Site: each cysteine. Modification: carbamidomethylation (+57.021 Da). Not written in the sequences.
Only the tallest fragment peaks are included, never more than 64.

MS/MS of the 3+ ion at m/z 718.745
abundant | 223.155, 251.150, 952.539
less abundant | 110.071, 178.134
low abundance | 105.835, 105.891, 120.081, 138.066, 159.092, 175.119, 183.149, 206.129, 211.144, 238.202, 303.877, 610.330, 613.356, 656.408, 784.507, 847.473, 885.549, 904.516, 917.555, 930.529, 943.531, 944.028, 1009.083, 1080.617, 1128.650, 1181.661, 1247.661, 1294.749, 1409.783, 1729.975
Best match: HIPIAGRDITYFIQQLLR
Probability: 0.99
Alternatives: none close
Calculated mass: 2153.2109 Da; Matched intensity: 85%; Bonds covered: 9 of 17; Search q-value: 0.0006; Measured neutral mass: 2153.213 Da; Order not fixed by the main ion series: P3-I4, A5-R7, F12-L17
Fragment assignments: immonium H (110.071), immonium F (120.081), y1 (175.119), internal IP-CO (183.149), internal IP (211.144), a2 (223.155), b2 (251.150), b11-H2O++ (610.330), y14++ (847.473), y7 (917.555), y16-H2O++ (943.531), y16-NH3++ (944.028), y16++ (952.539), y17++ (1009.083), y8 (1080.617), y9 (1181.661), y10 (1294.749), y11 (1409.783)

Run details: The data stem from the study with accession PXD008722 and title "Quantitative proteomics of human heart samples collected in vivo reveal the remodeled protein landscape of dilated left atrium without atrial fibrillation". Source organism: Homo sapiens. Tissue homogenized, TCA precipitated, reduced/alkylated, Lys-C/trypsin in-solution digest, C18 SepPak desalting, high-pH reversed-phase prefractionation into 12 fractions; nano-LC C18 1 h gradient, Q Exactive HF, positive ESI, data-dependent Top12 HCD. Sample conditions: material: right atrium biopsy; clinical group: mitral valve regurgitation; fraction: 7. The digestion used trypsin. The fragments were produced by HCD.